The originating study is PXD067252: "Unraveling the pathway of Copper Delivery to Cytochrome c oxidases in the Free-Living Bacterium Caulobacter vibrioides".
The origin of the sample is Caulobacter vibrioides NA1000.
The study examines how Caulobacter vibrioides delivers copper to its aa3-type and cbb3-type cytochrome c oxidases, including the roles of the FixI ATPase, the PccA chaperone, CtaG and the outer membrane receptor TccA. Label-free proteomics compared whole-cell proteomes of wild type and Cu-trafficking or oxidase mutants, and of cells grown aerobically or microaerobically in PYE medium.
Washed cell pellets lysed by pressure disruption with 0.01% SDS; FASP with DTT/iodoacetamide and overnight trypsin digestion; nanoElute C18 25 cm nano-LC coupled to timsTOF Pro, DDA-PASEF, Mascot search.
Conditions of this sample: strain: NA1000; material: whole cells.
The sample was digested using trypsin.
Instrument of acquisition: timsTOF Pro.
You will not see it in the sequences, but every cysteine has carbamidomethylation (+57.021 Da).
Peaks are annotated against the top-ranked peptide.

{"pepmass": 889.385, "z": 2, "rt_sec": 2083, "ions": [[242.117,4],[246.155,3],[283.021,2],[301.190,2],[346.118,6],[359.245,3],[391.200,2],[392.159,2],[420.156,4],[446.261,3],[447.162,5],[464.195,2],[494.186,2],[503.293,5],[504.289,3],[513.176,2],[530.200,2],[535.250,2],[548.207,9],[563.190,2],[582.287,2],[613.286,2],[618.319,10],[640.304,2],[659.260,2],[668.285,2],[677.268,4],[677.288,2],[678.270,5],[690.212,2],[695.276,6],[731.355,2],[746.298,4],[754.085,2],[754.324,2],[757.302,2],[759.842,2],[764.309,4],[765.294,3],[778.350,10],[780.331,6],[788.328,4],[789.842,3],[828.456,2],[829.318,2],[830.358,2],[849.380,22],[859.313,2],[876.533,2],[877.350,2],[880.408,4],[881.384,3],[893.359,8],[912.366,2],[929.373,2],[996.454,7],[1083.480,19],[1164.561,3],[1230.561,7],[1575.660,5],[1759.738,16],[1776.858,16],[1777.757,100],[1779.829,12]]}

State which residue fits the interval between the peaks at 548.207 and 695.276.
They sit 147.069 apart, and that matches phenylalanine (F) (residue mass 147.068).

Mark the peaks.
246.155 [y2 +AR] | 359.245 [y3 +L] | 446.261 [y4 +S] | 503.293 [y5 +G] | 618.319 [y6 +D] | 778.350 [y7 +C] | 849.380 [y8 +A] | 996.454 [y9 +F] | 1083.480 [y10 +S] | 1230.561 [y11 +F] | 1575.660 [y14 +GCQ] | 788.328 [y14²⁺] | 420.156 [b4] | 548.207 [b5 +Q] | 695.276 [b6 +F] | 929.373 [b8 +SF] | 830.358 [y15-NH3²⁺] | 242.117 [b3-H2O] | 530.200 [b5-H2O] | 677.268 [b6-H2O] | 764.309 [b7-H2O] | 765.294 [b7-NH3] | 912.366 [b8-NH3] | 392.159 [a4] | 1777.757 [prec] | 346.118 [int. GCQ] | 447.162 [int. TGCQ]

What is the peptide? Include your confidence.
TTGCQFSFACDGSLAR
Estimated probability: 99%

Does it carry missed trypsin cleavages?
It has none.

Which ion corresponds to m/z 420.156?
The ion at m/z 420.156 is b4, corresponding to the first 4 residues (TTGC), charge 1+.

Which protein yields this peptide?
Cell wall hydrolase family protein (CCNA_02965, A0A0H3CB37), residues 191 to 206.